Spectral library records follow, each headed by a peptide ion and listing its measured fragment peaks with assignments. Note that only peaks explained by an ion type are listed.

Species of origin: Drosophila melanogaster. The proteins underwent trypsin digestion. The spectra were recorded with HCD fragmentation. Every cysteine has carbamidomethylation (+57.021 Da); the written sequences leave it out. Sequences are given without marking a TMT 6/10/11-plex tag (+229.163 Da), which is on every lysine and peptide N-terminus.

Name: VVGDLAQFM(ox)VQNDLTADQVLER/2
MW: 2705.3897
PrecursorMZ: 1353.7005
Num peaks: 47
175.119 40 y1
228.135 3 VQ internal
230.170 58 intact tag
243.134 4 LE internal
272.125 4 VGD internal
301.244 37 a1
304.162 4 y2
329.239 61 b1
400.220 5 y3-NH3
400.313 9 a2
417.246 6 y3
428.308 31 b2
485.329 10 b3
516.315 7 y4
600.357 100 b4
626.364 6 y5-H2O
627.345 7 y5-NH3
644.374 69 y5
685.445 6 a5
713.441 34 b5
756.484 5 a6
759.401 9 y6
784.479 37 b6
830.439 10 y7
884.544 8 a7
912.538 35 b7
931.487 8 y8
1031.611 15 a8
1044.570 38 y9
1059.605 16 b8
1142.648 10 b9-CH4SO
1159.599 5 y10
1206.640 4 b9
1241.710 5 b10-CH4SO
1273.640 7 y11
1274.642 7 y11 M+1
1384.673 6 y12-NH3
1401.700 7 y12
1402.701 8 y12 M+1
1500.767 9 y13
1583.808 9 y14-CH4SO
1584.809 12 y14-CH4SO M+1
1730.870 7 y15-CH4SO
1859.934 7 b15-NH3
1929.968 4 y17-CH4SO
1930.974 11 b16-NH3
2043.055 4 y18-CH4SO
Assignment confidence: firm, 99%

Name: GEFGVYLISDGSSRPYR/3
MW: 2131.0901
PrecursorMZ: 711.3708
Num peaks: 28
112.087 13 imm(R-NH3)
120.081 45 imm(F)
136.076 100 imm(Y)
158.093 9 y1-NH3
175.119 46 y1
230.171 52 intact tag
287.192 7 b1
388.240 8 a2
402.709 7 y7-H2O++
411.715 69 y7++
416.236 19 b2
418.210 13 y3-NH3
435.236 25 y3
563.305 11 b3
620.326 60 b4
661.347 8 y5-NH3
691.400 32 a5
719.395 95 b5
805.397 24 y7-NH3
822.424 14 y7
854.466 10 a6
882.459 60 b6
920.423 7 y8-NH3
995.543 21 b7
1007.457 31 y9-NH3
1120.540 12 y10-NH3
1233.632 7 y11-NH3
1396.693 7 y12-NH3
Assignment confidence: firm, 99%

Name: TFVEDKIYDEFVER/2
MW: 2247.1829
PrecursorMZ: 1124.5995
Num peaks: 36
112.087 8 imm(R-NH3)
120.081 7 imm(F)
158.093 8 y1-NH3
175.119 76 y1
230.170 86 intact tag
287.136 8 y2-NH3
303.223 16 a1
304.163 9 y2
331.218 35 b1
450.293 9 a2
478.288 32 b2
549.362 11 a3
550.300 32 y4
577.357 18 b3
661.330 9 y5-H2O
679.342 100 y5
706.398 12 b4
714.391 16 y9++
749.442 16 DKIY internal
785.435 17 b9++
785.936 30 b9++ M+1
794.370 10 y6
821.427 35 b5
849.956 11 b10++
850.456 21 b10++ M+1
957.433 10 y7
1070.515 7 y8
1071.519 8 y8 M+1
1178.687 9 b6
1179.690 10 b6 M+1
1427.776 24 y9
1428.781 37 y9 M+1
1542.800 8 y10
1543.807 14 y10 M+1
1569.864 14 b9
1570.865 22 b9 M+1
Assignment confidence: firm, 99%

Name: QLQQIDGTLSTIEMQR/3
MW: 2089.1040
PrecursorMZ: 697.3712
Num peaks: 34
158.093 15 y1-NH3
175.119 80 y1
187.144 22 TL-CO internal
197.129 14 TL-H2O internal
201.124 14 LS internal
215.139 16 TL internal
229.119 11 ID internal
230.170 52 intact tag
243.135 12 IE internal
286.151 17 y2-NH3
303.178 12 y2
330.233 11 a1
358.229 73 b1
417.192 11 y3-NH3
434.220 24 y3
443.320 13 a2
471.314 92 b2
563.261 35 y4
571.379 13 a3
599.373 100 b3
676.346 25 y5
699.435 21 a4
727.432 100 b4
777.392 26 y6
840.516 16 b5
864.425 71 y7
955.544 15 b6
977.509 18 y8
1012.562 11 b7
1095.603 18 b8-H2O
1135.576 14 y10
1136.586 14 y10 M+1
1250.601 15 y11
1251.612 16 y11 M+1
Assignment confidence: good, 90%